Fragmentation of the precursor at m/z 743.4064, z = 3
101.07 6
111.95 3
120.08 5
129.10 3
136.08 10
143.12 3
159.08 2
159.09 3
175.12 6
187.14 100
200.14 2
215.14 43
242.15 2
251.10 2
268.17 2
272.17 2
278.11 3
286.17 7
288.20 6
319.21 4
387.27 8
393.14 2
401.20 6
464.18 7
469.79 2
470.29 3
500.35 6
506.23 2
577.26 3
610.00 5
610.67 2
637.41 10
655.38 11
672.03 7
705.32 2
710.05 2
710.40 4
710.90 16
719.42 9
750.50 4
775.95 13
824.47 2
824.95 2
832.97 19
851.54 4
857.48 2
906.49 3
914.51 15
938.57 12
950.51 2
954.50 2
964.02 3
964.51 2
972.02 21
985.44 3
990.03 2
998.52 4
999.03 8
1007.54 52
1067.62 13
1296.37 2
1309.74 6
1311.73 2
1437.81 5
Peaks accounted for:
  187.14 a2
  1007.54 y16²⁺
  215.14 b2
  972.02 y15²⁺
  832.97 y13²⁺
  710.90 y11-NH3²⁺
  914.51 y14²⁺
  1067.62 y9
  775.95 y12²⁺
  938.57 y8
  655.38 y10²⁺
  637.41 y5
  136.08 immonium Y
  719.42 y11²⁺
  387.27 y3
  999.03 y16-NH3²⁺
  286.17 b3
  672.03 y16³⁺
  464.18 int. ADYN
  401.20 b4
  500.35 y4
  101.07 immonium Q
  175.12 y1
  288.20 y2
  1437.81 y11
  851.54 y7
  998.52 y16-H2O²⁺
  319.21 y5²⁺
  750.50 y6
  278.11 int. YN
  824.47 y13-NH3²⁺
  268.17 b3-H2O
  469.79 y8²⁺
  393.14 int. DYN
  242.15 int. IQ
Call: TLADYNIQK(+114.04)ESTLHLVLR
Confidence: uncertain
Alternative assignments: TLADYNIQK(+114.04)ESTLHLVIR - uncertain
Measured neutral mass: 2227.197 Da

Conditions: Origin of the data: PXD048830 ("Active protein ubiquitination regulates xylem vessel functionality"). The biological material was derived from Arabidopsis thaliana. Conditions of this sample: material: seedling; treatment: dexamethasone (DEX); dose: 10 uM; time: 6 h; medium: Murashige and Skoog medium; extract: ubiquitin remnant (K-ε-GG) peptide immunoprecipitation. Proteins were subjected to digestion with trypsin. Instrument used: Q Exactive Plus. Fragmentation used: HCD.